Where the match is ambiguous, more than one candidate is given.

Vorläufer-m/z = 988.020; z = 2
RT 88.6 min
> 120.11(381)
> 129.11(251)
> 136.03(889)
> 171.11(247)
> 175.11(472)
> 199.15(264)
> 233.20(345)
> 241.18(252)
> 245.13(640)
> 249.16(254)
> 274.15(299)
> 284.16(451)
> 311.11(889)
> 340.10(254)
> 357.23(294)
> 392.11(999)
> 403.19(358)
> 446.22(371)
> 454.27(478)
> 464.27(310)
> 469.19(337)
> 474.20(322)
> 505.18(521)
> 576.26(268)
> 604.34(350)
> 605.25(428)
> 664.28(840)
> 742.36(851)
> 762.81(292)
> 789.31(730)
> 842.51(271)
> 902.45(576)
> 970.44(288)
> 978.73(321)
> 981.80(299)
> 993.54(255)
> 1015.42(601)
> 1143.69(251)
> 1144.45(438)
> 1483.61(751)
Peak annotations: 136.03: immonium Y, 171.11: b2, 175.11: y1, 274.15: y2, 403.19: b4-H2O, 474.20: b5-H2O, 742.36: y12++, 789.31: y6, 902.45: y7, 978.73: precursor-H2O++, 1015.42: y8, 1144.45: y9, 1483.61: y12
Peptide: GLYSAPELELLC(+57.02)QQVVR, probability 99%
Modified residues: carbamidomethylation on C12; Formula: C87H143N23O27S; Theoretical neutral mass: 1974.0244 Da; Backbone bonds with an ion: 8 of 16; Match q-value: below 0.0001; Source protein: Putative virion structural protein 17 (SPN3US_0151, G5DEP4)

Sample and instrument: The biological material was derived from Salmonella phage SPN3US. Experimental condition: material: cells; medium: M9CA medium with glucose. The digesting enzyme was trypsin. The experiment used Orbitrap Fusion Lumos as its mass spectrometer. Fragments were measured at unit resolution, so match them within 0.5 m/z.